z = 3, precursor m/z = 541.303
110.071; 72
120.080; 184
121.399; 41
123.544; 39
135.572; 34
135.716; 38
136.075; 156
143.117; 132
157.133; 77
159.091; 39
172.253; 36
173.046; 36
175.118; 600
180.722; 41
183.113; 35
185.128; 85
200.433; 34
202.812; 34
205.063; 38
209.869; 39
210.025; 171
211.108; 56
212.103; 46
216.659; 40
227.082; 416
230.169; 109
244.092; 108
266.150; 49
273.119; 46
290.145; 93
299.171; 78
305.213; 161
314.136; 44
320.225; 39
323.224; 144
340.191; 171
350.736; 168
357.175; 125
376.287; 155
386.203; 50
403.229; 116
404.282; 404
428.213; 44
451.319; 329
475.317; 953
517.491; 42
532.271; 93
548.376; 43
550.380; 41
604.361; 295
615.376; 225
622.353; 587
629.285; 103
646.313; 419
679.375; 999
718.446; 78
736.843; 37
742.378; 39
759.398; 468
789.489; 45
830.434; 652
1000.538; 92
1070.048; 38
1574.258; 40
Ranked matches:
- (+304.21)-VAM(+15.99)GLALNEIDR: firm
Molecular formula: C63[13C]7H121N17[15N]2O22S; Intensity explained: 67%; Bonds covered: 11 of 11; Precursor neutral mass: 1620.887 Da; Order not fixed by the main ion series: none
Peaks accounted for:
175.118 → y1
290.145 → y2
403.229 → y3
532.271 → y4
646.313 → y5
759.398 → y6
830.434 → y7
1000.538 → y9
404.282 → b1
475.317 → b2
622.353 → b3
679.375 → b4
273.119 → y2-NH3
386.203 → y3-NH3
629.285 → y5-NH3
742.378 → y6-NH3
615.376 → b4-CH4SO
376.287 → a1
157.133 → LA-CO internal
185.128 → LA internal
205.063 → M(+15.99)G internal
244.092 → NE internal
299.171 → ALN internal
357.175 → LNE internal
428.213 → ALNE internal
305.213 → whole tag

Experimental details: Proteins were proteolysed with trypsin. For these measurements the instrument was Orbitrap Exploris 480. Processing: isotope clusters collapsed and converted to charge 1; other peaks left as measured.